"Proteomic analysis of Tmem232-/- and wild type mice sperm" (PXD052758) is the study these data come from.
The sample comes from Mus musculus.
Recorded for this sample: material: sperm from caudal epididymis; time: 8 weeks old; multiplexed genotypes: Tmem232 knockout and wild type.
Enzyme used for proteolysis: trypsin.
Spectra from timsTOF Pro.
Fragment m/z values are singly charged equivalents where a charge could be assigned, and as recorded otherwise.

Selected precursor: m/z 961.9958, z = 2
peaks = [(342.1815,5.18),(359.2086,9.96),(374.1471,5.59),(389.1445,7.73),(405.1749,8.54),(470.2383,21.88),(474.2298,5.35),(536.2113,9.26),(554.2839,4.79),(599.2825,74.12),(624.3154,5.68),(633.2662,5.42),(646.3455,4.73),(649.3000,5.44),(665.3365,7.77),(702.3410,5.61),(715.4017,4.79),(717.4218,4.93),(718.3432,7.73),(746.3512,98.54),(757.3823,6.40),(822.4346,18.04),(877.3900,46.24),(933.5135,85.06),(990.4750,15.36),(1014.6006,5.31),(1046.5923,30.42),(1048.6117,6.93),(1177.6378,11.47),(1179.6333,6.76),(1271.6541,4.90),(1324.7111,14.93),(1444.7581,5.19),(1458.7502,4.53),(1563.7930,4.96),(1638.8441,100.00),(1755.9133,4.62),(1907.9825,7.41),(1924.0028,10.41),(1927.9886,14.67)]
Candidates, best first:
1. (+26.02)-LAMQEFMILPVGASSFR [tentative, 40%]
Peak assignments: 624.32 -> y6, 933.51 -> y9 +LPV, 1046.59 -> y10 +I, 1177.64 -> y11 +M, 1324.71 -> y12 +F, 342.18 -> b3 +(+26.02)-LAM, 470.24 -> b4 +Q, 599.28 -> b5 +E, 746.35 -> b6 +F, 877.39 -> b7 +M, 990.48 -> b8 +I, 1563.79 -> y14-H2O, 389.14 -> internal-MQE, 405.17 -> internal-QEF, 536.21 -> internal-MQEF